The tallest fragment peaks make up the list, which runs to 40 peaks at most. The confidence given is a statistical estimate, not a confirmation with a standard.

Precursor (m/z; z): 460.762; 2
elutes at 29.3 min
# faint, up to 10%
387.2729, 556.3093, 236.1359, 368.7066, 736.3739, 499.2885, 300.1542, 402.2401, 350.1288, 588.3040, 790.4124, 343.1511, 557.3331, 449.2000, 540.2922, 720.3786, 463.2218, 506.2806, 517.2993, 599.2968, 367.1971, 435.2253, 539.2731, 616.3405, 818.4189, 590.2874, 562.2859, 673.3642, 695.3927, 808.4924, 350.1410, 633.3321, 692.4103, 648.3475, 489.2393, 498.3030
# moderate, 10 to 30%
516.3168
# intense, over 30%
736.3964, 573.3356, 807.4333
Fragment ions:
* 387.2729 = y3
* 516.3168 = y4
* 573.3356 = y5
* 736.3964 = y6
* 368.7066 = y6^2+
* 807.4333 = y7
* 498.3030 = y4-H2O
* 499.2885 = y4-NH3
* 556.3093 = y5-NH3
* 790.4124 = y7-NH3
* 300.1542 = internal GEL
* 463.2218 = internal YGEL
Possible peptides: {"LAYGELVR": 0.99}
Mods: none | Chemical formula: C42H69N11O12 | Theoretical neutral mass: 919.5127 Da | Intensity explained: 83% | Bond coverage: 5 of 7 | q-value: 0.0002 | Source protein: RNA polymerase sigma factor (CCNA_01721, A0A0H3C794) | Location: 27-34 | Neutral mass: 919.509 Da

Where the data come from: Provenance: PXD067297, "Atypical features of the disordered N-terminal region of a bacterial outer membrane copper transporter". The sample was taken from Caulobacter vibrioides NA1000. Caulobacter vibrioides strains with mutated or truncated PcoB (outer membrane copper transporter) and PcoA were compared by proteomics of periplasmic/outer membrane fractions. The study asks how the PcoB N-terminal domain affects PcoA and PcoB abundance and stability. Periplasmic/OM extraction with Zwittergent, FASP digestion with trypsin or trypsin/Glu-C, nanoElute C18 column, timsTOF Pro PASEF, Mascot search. Sample conditions: strain: NA1000; medium: PYE. Peptides were generated by digestion with trypsin. Measured on timsTOF Pro.